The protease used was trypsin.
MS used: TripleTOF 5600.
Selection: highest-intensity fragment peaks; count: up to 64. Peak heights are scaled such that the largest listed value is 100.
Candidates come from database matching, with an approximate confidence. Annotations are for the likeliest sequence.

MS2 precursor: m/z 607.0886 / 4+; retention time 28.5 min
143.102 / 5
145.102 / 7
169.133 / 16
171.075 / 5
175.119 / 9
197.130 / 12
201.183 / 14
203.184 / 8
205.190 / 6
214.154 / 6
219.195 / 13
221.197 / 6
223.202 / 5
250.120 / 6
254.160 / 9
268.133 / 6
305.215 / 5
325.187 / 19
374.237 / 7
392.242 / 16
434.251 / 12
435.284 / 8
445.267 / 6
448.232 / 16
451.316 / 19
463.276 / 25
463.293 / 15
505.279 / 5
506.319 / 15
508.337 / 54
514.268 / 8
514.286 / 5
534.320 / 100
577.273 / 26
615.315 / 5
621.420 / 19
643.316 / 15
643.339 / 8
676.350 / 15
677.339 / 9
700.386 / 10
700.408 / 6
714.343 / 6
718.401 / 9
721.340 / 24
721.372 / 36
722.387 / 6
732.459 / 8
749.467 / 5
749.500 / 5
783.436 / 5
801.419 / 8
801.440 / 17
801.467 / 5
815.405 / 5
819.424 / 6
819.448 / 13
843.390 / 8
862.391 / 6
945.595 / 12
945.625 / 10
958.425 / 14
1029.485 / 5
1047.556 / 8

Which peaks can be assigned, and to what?
y1 451.316
y2 508.337
y3 621.420
y6 945.595
b1 392.242
b2 463.276
b3 534.320
b5 718.401
b6 819.448
b8 1047.556
y4-NH3 732.459
b2-H2O 445.267
b5-H2O 700.386
b6-H2O 801.440
a2 435.284
a3 506.319
internal PVQ 325.187

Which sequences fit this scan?
[iTRAQ8plex]-SAAPSTLDSSSTAPVQLGK[iTRAQ8plex]
Probability: 99%

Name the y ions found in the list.
y1, y2, y3 and y6.

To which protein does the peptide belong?
Signal recognition particle receptor subunit beta (SRPRB, A0ABI7XYM7), residues 234 to 252.

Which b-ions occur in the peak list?
b1, b2, b3, b5, b6 and b8.

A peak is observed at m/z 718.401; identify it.
m/z 718.401 is assigned as b5, that is, the first 5 residues (SAAPS), charge 1+.